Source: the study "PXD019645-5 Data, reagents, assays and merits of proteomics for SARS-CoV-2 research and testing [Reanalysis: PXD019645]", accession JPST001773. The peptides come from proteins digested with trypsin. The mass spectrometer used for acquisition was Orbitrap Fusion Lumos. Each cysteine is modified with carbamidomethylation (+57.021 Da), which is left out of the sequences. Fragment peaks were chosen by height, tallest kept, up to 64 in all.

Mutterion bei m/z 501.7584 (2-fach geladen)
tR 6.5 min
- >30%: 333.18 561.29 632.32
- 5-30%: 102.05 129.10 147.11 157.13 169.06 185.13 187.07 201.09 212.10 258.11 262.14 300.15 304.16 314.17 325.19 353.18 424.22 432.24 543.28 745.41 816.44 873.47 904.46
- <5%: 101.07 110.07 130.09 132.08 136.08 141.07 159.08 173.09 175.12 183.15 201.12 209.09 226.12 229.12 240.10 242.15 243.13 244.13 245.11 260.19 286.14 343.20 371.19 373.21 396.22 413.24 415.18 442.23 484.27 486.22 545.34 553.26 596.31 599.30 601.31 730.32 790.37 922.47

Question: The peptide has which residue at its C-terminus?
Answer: The residue is lysine (K).

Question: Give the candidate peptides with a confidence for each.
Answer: QEIAEGDLK
Posterior probability: 95%

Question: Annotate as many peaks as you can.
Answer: 632.32 [y6], 561.29 [y5], 432.24 [y4], 745.41 [y7], 353.18 [b3-H2O], 187.07 [int. EG], 258.11 [b2], 543.28 [y5-H2O], 147.11 [y1], 169.06 [int. EG-H2O], 157.13 [int. IA-CO], 201.09 [int. AE], 424.22 [b4-H2O], 129.10 [y1-H2O], 185.13 [int. IA], 102.05 [Imm-E], 314.17 [int. EIA], 240.10 [b2-H2O], 286.14 [int. GDL], 201.12 [int. DL-CO], 371.19 [b3], 373.21 [y7 2+], 130.09 [y1-NH3], 260.19 [y2], 553.26 [b5-H2O], 159.08 [int. EG-CO], 343.20 [a3], 415.18 [int. EGDL], 243.13 [int. EI], 173.09 [int. AE-CO], 229.12 [int. DL], 442.23 [b4], 101.07 [a1]

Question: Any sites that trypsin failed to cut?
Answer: Zero.